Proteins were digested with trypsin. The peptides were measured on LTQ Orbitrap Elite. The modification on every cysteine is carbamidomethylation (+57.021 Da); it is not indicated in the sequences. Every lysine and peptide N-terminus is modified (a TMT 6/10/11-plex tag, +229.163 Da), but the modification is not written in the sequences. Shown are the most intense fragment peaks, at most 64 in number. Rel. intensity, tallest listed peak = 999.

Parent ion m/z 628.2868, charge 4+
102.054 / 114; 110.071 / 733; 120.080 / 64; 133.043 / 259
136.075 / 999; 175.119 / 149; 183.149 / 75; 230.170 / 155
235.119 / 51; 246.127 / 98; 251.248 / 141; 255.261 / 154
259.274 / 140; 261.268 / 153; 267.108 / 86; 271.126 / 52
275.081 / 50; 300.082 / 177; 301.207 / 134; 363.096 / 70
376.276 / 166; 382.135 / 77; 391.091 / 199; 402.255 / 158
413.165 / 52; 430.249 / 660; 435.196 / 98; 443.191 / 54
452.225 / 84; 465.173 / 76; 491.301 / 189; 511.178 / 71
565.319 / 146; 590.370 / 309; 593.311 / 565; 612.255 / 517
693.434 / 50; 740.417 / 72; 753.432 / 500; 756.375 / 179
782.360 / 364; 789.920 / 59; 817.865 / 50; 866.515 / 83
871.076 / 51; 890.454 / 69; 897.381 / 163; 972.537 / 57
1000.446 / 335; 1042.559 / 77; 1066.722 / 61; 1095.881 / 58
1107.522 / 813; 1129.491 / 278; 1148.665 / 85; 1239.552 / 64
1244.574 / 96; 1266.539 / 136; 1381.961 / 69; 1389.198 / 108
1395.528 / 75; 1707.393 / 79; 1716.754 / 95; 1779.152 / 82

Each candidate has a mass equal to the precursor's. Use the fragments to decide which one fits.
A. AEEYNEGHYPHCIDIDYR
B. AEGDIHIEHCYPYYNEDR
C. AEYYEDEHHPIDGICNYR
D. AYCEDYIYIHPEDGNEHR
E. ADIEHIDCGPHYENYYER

Answer: C
A count of matched b and y ions gives 4 for A, 3 for B, 14 for C, 2 for D and 3 for E.

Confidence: 99%
Interpreted peaks: 102.054 [imm(E)], 110.071 [imm(H)], 133.043 [imm(C(cam))], 136.075 [imm(Y)], 175.119 [y1], 230.170 [tag ion], 235.119 [int. HP], 267.108 [int. EH], 275.081 [int. CN], 301.207 [b1], 382.135 [int. DEH], 402.255 [a2], 430.249 [b2], 435.196 [y3-NH3], 452.225 [y3], 511.178 [int. EDEH], 565.319 [a3], 593.311 [b3], 612.255 [y4], 756.375 [b4], 782.360 [y6], 897.381 [y7], 1000.446 [b6], 1107.522 [y9], 1129.491 [b7], 1244.574 [y10], 1266.539 [b8]